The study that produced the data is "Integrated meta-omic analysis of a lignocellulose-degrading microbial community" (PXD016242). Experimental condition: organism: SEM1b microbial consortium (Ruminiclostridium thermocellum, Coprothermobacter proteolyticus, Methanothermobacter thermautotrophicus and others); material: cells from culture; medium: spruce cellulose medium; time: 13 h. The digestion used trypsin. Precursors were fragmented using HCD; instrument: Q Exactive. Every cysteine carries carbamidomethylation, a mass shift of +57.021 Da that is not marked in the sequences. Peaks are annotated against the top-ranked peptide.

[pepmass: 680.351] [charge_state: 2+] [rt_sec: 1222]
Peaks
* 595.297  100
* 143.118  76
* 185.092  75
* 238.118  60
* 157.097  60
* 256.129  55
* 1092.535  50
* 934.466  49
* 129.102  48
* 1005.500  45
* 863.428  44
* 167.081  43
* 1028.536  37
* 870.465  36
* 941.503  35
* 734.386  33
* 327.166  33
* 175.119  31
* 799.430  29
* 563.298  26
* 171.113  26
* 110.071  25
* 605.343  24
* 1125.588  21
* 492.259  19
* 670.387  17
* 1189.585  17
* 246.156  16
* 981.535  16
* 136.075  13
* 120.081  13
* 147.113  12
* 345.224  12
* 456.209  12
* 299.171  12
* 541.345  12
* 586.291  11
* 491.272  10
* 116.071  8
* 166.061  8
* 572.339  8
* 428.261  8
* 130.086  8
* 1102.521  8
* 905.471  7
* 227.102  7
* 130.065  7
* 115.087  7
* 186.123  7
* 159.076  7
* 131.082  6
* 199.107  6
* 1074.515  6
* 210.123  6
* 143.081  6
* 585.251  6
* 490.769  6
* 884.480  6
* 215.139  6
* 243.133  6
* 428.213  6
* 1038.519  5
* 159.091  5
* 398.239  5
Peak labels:
y1 +R	175.12
y2 +A	246.16
y3 +V	345.22
y4 +M(ox)	492.26
y5 +I	605.34
y6 +E	734.39
y7 +E	863.43
y8 +A	934.47
y9 +A	1005.50
y10 +S	1092.54
y11 +P	1189.59
y11^2	595.30
b2 +GI	171.11
y4-CH4SO	428.26
y5-CH4SO	541.35
y6-CH4SO	670.39
y7-CH4SO	799.43
y8-CH4SO	870.47
y9-CH4SO	941.50
y10-CH4SO	1028.54
y10-H2O	1074.52
y11-CH4SO	1125.59
y11-CH4SO^2	563.30
y11-H2O^2	586.29
a2	143.12
internal PSA-H2O	238.12
internal PSA	256.13
internal PSAA	327.17
internal PSAAE	456.21
internal PSAAEE	585.25
Putative peptide: GIPSAAEEIM(ox)VAR
Probability: 99%
Chemical formula: C57H98N16O20S | Theoretical neutral mass: 1358.6864 Da | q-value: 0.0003 | Measured neutral mass: 1358.687 Da | Order not shown by the fragments: G1-I2